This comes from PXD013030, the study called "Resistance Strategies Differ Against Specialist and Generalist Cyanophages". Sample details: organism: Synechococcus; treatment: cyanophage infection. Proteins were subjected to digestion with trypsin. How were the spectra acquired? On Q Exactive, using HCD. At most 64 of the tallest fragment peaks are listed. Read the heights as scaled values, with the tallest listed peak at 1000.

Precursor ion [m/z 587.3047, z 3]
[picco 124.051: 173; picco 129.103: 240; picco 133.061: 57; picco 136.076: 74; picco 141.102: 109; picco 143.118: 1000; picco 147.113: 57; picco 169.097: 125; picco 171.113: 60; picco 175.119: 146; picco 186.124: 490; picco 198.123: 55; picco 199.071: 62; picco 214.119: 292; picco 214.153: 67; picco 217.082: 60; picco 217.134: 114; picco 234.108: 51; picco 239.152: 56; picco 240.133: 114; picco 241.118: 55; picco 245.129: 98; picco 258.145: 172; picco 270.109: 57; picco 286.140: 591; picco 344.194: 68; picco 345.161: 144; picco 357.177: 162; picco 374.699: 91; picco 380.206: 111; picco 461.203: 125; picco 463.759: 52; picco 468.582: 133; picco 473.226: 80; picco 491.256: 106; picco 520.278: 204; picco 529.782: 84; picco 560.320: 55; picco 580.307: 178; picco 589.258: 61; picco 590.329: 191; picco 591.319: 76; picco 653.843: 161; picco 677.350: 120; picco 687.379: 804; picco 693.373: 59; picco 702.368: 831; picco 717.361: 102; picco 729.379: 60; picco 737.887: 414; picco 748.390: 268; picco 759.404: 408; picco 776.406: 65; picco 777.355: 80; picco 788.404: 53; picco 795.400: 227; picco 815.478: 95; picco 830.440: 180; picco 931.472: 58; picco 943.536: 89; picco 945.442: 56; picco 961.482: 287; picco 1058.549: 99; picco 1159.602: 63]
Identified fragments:
175.119: y1
590.329: y6
687.379: y7
344.194: y7++
815.478: y8
943.536: y9
529.782: y10++
1159.602: y11
580.307: y11++
653.843: y12++
702.368: y13++
468.582: y13+++
737.887: y14++
795.400: y15++
171.113: b1
286.140: b2
357.177: b3
463.759: y9-NH3++
729.379: y14-NH3++
143.118: a1
258.145: a2
141.102: internal-AP-CO
169.097: internal-AP
199.071: internal-TD-H2O
217.082: internal-TD
217.134: internal-PF-CO
245.129: internal-PF
461.203: internal-PFTD
589.258: internal-PFTDQ
717.361: internal-PFTDQK
Matches: {"(+57.02)-LDAPFTDQKPGTSGLR": "80%", "something unlisted": "20%"}
Neutral mass: 1758.892 Da